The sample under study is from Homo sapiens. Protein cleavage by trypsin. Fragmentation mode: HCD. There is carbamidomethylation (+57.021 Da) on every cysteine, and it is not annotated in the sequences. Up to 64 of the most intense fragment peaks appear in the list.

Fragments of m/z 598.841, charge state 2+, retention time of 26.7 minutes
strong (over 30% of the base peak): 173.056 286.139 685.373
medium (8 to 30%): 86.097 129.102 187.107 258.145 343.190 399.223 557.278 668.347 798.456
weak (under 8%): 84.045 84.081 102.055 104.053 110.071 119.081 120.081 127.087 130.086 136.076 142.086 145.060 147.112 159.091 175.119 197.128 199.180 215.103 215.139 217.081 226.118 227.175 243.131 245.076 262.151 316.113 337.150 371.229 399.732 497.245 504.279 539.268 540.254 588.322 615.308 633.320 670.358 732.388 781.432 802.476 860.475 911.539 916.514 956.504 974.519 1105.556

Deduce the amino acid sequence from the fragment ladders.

From precursor m/z 598.841 and charge 2+, the neutral mass comes to 1195.667 Da.

y series, C-terminal residue first, counted from water plus a proton (19.018):
y1 147.112: +128.094 = K
y? 588.322: +441.210 = a gap, left open
y? 685.373: +97.051 = P
y? 798.456: +113.083 = L/I
y? 911.539: +113.083 = L/I
Interval from the last y ion to the full peptide (MH+): 285.14 = possibly E + R, or V + W (order not shown)

From the N-terminus, the b series, with one proton (1.007) as its origin:
b? 173.056: +172.049 = possibly D + G (order not shown)
b? 286.139: +113.083 = L/I
b? 399.223: +113.084 = L/I

So far the sequence reads [172.049]LLLP[441.210]K, with masses in place of the unread parts. I and L are not distinguished.

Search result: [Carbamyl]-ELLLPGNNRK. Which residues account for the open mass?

[Carbamyl]-E accounts for the 172.049 gap (calc. 172.048).
GNNR accounts for the 441.210 gap (calc. 441.208).
Peptide mass: 1195.667 Da (calculated).

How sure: 0.99
Peak assignments: 84.045 [immonium E-H2O], 84.081 [immonium K-NH3], 86.097 [immonium L/I], 102.055 [immonium E], 129.102 [y1-H2O+], 130.086 [y1-NH3+], 145.060 [a1+], 147.112 [y1+], 173.056 [b1+], 199.180 [internal LL-CO], 227.175 [internal LL], 258.145 [a2+], 286.139 [b2+], 343.190 [y6++], 371.229 [a3+], 399.223 [b3+], 399.732 [y7++], 539.268 [internal PGNNR], 588.322 [y5+], 668.347 [y6-NH3+], 685.373 [y6+], 781.432 [y7-NH3+], 798.456 [y7+], 911.539 [y8+]